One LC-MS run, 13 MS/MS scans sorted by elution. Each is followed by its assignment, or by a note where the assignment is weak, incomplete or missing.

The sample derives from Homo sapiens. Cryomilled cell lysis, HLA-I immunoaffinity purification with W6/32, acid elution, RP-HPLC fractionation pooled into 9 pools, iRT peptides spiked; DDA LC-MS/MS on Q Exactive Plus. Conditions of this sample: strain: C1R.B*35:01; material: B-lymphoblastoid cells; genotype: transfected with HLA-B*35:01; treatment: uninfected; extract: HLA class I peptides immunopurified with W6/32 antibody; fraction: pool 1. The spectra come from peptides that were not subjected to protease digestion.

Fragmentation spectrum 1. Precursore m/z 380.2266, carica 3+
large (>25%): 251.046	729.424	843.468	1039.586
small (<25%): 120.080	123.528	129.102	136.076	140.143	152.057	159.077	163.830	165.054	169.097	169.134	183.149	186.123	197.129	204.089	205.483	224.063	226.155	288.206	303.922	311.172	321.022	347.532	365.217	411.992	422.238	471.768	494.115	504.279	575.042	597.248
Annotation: {"169.134": "a2", "197.129": "b2", "226.155": "PK internal", "288.206": "y2", "311.172": "PVN internal", "365.217": "y6++", "422.238": "y7++", "471.768": "y8++", "504.279": "y4", "729.424": "y6", "843.468": "y7", "1039.586": "y9"}
Likeliest peptide: VPVNPKTDRL
Estimated confidence: firm, 99%
Monoisotopic mass: 1137.6506 Da
Neutral mass: 1137.658 Da

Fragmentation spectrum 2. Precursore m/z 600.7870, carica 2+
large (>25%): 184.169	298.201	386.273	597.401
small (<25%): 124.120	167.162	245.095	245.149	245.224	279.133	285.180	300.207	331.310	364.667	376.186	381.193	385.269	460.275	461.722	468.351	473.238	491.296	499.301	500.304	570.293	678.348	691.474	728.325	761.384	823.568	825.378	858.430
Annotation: {"245.095": "b2", "279.133": "y2", "364.667": "b6++", "376.186": "y3", "461.722": "b8++", "473.238": "y4", "570.293": "y5", "728.325": "b6", "761.384": "b7-CH4SO", "825.378": "b7", "858.430": "b8-CH4SO"}
Likeliest peptide: M(+15.99)PEKEPPPPY
Estimated confidence: good, 90%
Monoisotopic mass: 1199.5533 Da
Neutral mass: 1199.559 Da

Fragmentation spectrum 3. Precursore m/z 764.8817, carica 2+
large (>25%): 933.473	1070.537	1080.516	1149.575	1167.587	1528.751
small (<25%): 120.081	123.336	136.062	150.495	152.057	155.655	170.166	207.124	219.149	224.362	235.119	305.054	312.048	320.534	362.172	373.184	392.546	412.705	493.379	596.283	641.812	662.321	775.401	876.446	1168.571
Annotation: {"120.081": "F immonium", "207.124": "PH-CO internal", "219.149": "a2", "235.119": "PH internal", "362.172": "b3", "373.184": "y3-NH3", "596.283": "b5", "641.812": "y13++", "662.321": "y7", "775.401": "y8", "876.446": "y9", "933.473": "y10", "1070.537": "y11", "1149.575": "y12-H2O", "1167.587": "y12", "1528.751": "p"}
Likeliest peptide: VFDPHGTLSGGARSQ
Estimated confidence: firm, 99%
Monoisotopic mass: 1527.7430 Da
Neutral mass: 1527.749 Da

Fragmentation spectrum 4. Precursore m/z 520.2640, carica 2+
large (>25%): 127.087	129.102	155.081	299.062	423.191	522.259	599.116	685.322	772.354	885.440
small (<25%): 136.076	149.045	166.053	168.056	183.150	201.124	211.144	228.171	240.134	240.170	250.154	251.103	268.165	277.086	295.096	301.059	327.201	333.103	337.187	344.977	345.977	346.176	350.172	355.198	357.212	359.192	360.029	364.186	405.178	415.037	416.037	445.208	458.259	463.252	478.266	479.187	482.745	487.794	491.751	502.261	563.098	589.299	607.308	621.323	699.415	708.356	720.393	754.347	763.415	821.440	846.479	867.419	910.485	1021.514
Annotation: {"127.087": "a2", "136.076": "Y immonium", "155.081": "b2", "166.053": "y1", "183.150": "PL-CO internal", "201.124": "LS internal", "211.144": "PL internal", "228.171": "VK internal", "240.170": "a3", "250.154": "b3-H2O", "251.103": "SY internal", "268.165": "b3", "277.086": "y2-H2O", "295.096": "y2", "327.201": "a4", "337.187": "b4-H2O", "346.176": "LSY-H2O internal", "350.172": "SYV internal", "355.198": "b4", "357.212": "VKE internal", "359.192": "y3-CH4SO", "364.186": "LSY internal", "405.178": "y3-H2O", "423.191": "y3", "458.259": "y4-CH4SO", "463.252": "LSYV internal", "478.266": "SYVK internal", "482.745": "y8-H2O++", "491.751": "y8++", "522.259": "y4", "621.323": "y5-CH4SO", "685.322": "y5", "708.356": "y6-CH4SO", "754.347": "y6-H2O", "772.354": "y6", "821.440": "y7-CH4SO", "867.419": "y7-H2O", "885.440": "y7"}
Likeliest peptide: GPLSYVKEM(+15.99)
Estimated confidence: firm, 99%
Monoisotopic mass: 1038.5056 Da
Neutral mass: 1038.513 Da

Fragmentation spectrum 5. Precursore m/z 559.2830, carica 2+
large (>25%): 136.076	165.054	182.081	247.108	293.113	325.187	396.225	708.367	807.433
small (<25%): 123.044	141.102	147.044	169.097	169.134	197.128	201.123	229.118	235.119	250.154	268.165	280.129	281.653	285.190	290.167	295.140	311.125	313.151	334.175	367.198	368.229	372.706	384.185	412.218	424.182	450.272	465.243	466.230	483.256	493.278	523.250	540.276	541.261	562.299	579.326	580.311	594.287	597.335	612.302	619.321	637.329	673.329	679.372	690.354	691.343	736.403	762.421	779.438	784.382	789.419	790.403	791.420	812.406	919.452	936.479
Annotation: {"136.076": "Y immonium", "141.102": "a2", "169.097": "b2", "169.134": "PV-CO internal", "182.081": "y1", "197.128": "PV internal", "201.123": "VE-CO internal", "229.118": "VE internal", "250.154": "b3-H2O", "268.165": "b3", "293.113": "y2-H2O", "295.140": "QPS-H2O internal", "311.125": "y2", "313.151": "QPS internal", "325.187": "PVQ internal", "368.229": "a4", "396.225": "b4", "412.218": "VQPS internal", "493.278": "b5", "541.261": "PSQVE internal", "562.299": "b6-H2O", "580.311": "b6", "637.329": "PVQPSQ internal", "690.354": "b7-H2O", "691.343": "b7-NH3", "708.367": "b7", "779.438": "a8", "789.419": "b8-H2O", "790.403": "b8-NH3", "807.433": "b8", "919.452": "b9-NH3", "936.479": "b9"}
Likeliest peptide: APVQPSQVEY
Estimated confidence: firm, 98%
Monoisotopic mass: 1116.5451 Da
Neutral mass: 1116.551 Da

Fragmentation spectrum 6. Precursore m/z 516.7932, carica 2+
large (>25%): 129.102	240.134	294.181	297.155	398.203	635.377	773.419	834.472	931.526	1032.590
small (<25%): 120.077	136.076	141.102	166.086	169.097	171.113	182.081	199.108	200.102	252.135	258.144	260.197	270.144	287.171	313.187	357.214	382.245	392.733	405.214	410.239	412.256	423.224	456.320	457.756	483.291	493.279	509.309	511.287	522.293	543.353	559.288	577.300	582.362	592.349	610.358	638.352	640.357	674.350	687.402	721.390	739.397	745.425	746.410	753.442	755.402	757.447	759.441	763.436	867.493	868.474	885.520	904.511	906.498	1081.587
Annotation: {"141.102": "PA-CO internal", "166.086": "y1", "169.097": "PA internal", "171.113": "a2", "199.108": "b2", "200.102": "AQ internal", "240.134": "EK-H2O internal", "252.135": "b3-H2O", "258.144": "EK internal", "270.144": "b3", "294.181": "y2", "297.155": "PAQ internal", "313.187": "AQI internal", "357.214": "VEK internal", "398.203": "b4", "405.214": "y3-H2O", "410.239": "PAQI internal", "412.256": "AQIV internal", "423.224": "y3", "457.756": "y8-NH3++", "483.291": "a5", "493.279": "b5-H2O", "509.309": "PAQIV internal", "511.287": "b5", "522.293": "y4", "582.362": "a6", "592.349": "b6-H2O", "610.358": "b6", "635.377": "y5", "638.352": "PAQIVE internal", "721.390": "b7-H2O", "739.397": "b7", "745.425": "y6-H2O", "746.410": "y6-NH3", "763.436": "y6", "834.472": "y7", "867.493": "b8", "931.526": "y8"}
Likeliest peptide: TPAQIVEKF
Estimated confidence: firm, 99%
Monoisotopic mass: 1031.5651 Da
Neutral mass: 1031.572 Da
Probably mixed in: KFDVSPVKI (2+), giving y2 260.197, y4 456.320, y5 543.353, b5 577.300, b6 674.350, y7 757.447, b7 773.419, y8 904.511

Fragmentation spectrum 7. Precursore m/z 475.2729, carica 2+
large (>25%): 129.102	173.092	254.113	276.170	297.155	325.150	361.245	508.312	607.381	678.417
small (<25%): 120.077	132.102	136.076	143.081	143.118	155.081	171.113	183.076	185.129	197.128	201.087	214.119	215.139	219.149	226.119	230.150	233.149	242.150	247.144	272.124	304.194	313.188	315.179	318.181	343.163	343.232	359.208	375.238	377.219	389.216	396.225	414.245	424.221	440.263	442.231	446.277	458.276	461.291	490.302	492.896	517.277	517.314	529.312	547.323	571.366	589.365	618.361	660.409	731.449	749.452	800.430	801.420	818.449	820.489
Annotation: {"132.102": "y1", "143.081": "AA internal", "143.118": "AV-CO internal", "171.113": "AV internal", "173.092": "a2", "183.076": "b2-H2O", "201.087": "b2", "214.119": "AAA internal", "215.139": "y2-H2O", "219.149": "VF-CO internal", "230.150": "KT internal", "233.149": "y2", "242.150": "AAV internal", "247.144": "VF internal", "254.113": "b3-H2O", "272.124": "b3", "276.170": "FK internal", "304.194": "y5++", "313.188": "AAAV internal", "318.181": "AVF internal", "325.150": "b4-H2O", "343.163": "b4", "343.232": "y3-H2O", "359.208": "FKT-H2O internal", "361.245": "y3", "375.238": "VFK internal", "377.219": "FKT internal", "389.216": "AAVF internal", "424.221": "b5-H2O", "442.231": "b5", "446.277": "AVFK internal", "490.302": "y4-H2O", "508.312": "y4", "589.365": "y5-H2O", "607.381": "y5", "660.409": "y6-H2O", "678.417": "y6", "731.449": "y7-H2O", "749.452": "y7", "800.430": "b8-H2O", "801.420": "b8-NH3", "818.449": "b8", "820.489": "y8"}
Likeliest peptide: EAAAVFKTL
Estimated confidence: firm, 99%
Monoisotopic mass: 948.5280 Da
Neutral mass: 948.531 Da

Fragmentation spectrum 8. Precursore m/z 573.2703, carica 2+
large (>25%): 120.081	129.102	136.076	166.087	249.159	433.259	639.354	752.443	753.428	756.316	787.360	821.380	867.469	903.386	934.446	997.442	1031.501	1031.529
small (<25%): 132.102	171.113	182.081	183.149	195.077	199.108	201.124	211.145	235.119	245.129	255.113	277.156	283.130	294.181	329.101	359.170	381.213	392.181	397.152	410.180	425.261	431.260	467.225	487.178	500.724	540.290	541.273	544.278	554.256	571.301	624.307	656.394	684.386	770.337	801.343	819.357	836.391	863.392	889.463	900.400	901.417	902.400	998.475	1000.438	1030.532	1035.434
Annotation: {"120.081": "F immonium", "136.076": "Y immonium", "166.087": "y1", "195.077": "b2-NH3", "277.156": "y2-NH3", "294.181": "y2", "359.170": "b3", "381.213": "y3", "544.278": "y4", "770.337": "y6-NH3", "787.360": "y6", "934.446": "y7", "1031.501": "y8"}
Likeliest peptide: NPFNEYSKF
Estimated confidence: firm, 99%
Monoisotopic mass: 1144.5189 Da
Neutral mass: 1144.526 Da
Probably mixed in: IYDLVDRHL (2+), giving y1 132.102, b3 392.181, y3 425.261, y4 540.290, y5 639.354, y6 752.443, y7 867.469, y8 1030.532

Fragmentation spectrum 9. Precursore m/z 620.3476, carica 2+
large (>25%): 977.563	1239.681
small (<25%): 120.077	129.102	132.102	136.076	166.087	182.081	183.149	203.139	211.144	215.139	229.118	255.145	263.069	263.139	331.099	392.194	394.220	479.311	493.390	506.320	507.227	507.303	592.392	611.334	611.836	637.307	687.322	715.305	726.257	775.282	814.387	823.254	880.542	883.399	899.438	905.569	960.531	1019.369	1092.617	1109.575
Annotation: {"132.102": "y1", "136.076": "Y immonium", "263.139": "b2", "611.334": "p-H2O++", "611.836": "p-NH3++", "960.531": "b9-NH3", "977.563": "b9", "1239.681": "p"}
Likeliest peptide: VYLVAFLGNML
Estimated confidence: speculative, 30%
Not ruled out: another sequence or form (fair, 70%)
Neutral mass: 1238.681 Da

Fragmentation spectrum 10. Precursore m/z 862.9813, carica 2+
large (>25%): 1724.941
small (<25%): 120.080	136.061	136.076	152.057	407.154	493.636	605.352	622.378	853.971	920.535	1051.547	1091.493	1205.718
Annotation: {"136.076": "Y immonium", "407.154": "b3", "605.352": "y5-NH3", "622.378": "y5", "853.971": "p-H2O++", "920.535": "y8", "1205.718": "y11", "1724.941": "p"}
Likeliest peptide: ENYITALQAVPPRPR
Estimated confidence: good, 90%
Monoisotopic mass: 1723.9370 Da
Neutral mass: 1723.948 Da

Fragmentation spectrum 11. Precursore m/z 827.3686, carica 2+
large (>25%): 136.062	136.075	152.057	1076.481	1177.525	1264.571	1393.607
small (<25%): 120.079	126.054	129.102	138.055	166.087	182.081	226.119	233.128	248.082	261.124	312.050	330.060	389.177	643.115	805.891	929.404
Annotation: {"120.079": "F immonium", "136.075": "Y immonium", "166.087": "y1", "233.128": "a2", "261.124": "b2", "929.404": "y8", "1076.481": "y9", "1177.525": "y10", "1264.571": "y11", "1393.607": "y12"}
Likeliest peptide: YPESTFGSRNYDAF
Estimated confidence: good, 90%
Monoisotopic mass: 1652.7107 Da
Neutral mass: 1652.723 Da

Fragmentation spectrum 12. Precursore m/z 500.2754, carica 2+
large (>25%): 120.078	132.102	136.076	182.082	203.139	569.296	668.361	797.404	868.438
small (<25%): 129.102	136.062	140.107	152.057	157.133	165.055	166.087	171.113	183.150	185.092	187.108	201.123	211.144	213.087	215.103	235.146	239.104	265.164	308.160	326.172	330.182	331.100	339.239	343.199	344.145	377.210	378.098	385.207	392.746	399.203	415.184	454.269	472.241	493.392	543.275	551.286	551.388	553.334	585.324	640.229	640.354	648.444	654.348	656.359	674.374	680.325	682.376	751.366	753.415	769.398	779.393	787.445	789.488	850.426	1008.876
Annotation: {"132.102": "y1", "183.150": "PL-CO internal", "185.092": "a2", "187.108": "DV-CO internal", "203.139": "y2", "211.144": "PL internal", "213.087": "b2", "215.103": "DV internal", "308.160": "b3-H2O", "326.172": "b3", "339.239": "PLK internal", "343.199": "KDV internal", "344.145": "DVE internal", "399.203": "b7++", "415.184": "DVEA internal", "454.269": "b4", "472.241": "KDVE internal", "551.286": "b5-H2O", "553.334": "PLKDV internal", "569.296": "b5", "656.359": "y6-H2O", "668.361": "b6", "674.374": "y6", "682.376": "PLKDVE internal", "779.393": "b7-H2O", "797.404": "b7", "850.426": "b8-H2O", "868.438": "b8"}
Likeliest peptide: DPLKDVEAL
Estimated confidence: firm, 99%
Monoisotopic mass: 998.5284 Da
Neutral mass: 998.536 Da

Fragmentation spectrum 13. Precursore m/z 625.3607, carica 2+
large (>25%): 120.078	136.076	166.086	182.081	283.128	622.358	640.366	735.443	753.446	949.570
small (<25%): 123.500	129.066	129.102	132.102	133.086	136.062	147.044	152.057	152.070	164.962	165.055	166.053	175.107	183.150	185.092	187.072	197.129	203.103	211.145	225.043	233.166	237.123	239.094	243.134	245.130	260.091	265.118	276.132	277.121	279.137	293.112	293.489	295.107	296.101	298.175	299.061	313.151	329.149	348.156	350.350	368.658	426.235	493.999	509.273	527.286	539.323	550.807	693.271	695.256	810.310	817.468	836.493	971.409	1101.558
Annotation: {"136.076": "Y immonium", "175.107": "TT-CO internal", "182.081": "y1", "183.150": "a2", "185.092": "PS internal", "203.103": "TT internal", "211.145": "b2", "265.118": "y2-H2O", "283.128": "y2", "298.175": "b3", "313.151": "PSQ internal", "426.235": "b4", "527.286": "PSQIT internal", "539.323": "b5", "622.358": "b6-H2O", "640.366": "b6", "735.443": "b7-H2O", "753.446": "b7", "949.570": "b9-H2O"}
Likeliest peptide: LPSQITILTTY
Estimated confidence: firm, 99%
Monoisotopic mass: 1248.6966 Da
Neutral mass: 1248.707 Da